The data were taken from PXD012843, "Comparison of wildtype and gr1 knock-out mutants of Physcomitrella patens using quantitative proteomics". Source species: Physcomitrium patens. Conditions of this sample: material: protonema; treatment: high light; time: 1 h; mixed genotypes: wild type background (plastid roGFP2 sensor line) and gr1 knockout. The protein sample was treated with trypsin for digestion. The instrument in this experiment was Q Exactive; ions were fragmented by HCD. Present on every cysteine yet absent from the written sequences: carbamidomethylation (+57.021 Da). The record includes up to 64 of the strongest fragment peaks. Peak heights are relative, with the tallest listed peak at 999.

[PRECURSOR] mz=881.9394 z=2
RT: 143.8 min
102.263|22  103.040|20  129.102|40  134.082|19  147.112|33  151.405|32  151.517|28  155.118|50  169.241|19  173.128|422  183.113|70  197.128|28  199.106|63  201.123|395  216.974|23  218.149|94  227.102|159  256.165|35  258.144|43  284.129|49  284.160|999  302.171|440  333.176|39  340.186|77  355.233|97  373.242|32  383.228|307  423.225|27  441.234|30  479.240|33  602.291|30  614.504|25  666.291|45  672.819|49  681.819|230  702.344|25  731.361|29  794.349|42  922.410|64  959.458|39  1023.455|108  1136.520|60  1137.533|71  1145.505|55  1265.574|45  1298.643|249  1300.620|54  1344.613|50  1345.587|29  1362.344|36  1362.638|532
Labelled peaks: 147.112 -> y1+; 218.149 -> y2+; 333.176 -> y3+; 666.291 -> y5+; 794.349 -> y6+; 922.410 -> y7+; 1023.455 -> y8+; 1265.574 -> y10+; 1362.638 -> y11+; 681.819 -> y11++; 731.361 -> y12++; 201.123 -> b2+; 302.171 -> b3+; 129.102 -> y1-H2O+; 602.291 -> y5-CH4SO+; 959.458 -> y8-CH4SO+; 1298.643 -> y11-CH4SO+; 1344.613 -> y11-H2O+; 672.819 -> y11-H2O++; 183.113 -> b2-H2O+; 284.160 -> b3-H2O+; 383.228 -> b4-H2O+; 173.128 -> a2+; 197.128 -> internal VP; 199.106 -> internal PE-CO; 227.102 -> internal PE; 340.186 -> internal PEL; 441.234 -> internal PELT
Peptide matches:
  SLTVPELTQQM(ox)WDAK [0.99]
Monoisotopic mass: 1761.8607 Da; Share of listed intensity explained: 84%; Order taken from the database: S1-L2, E6-L7, M11-W12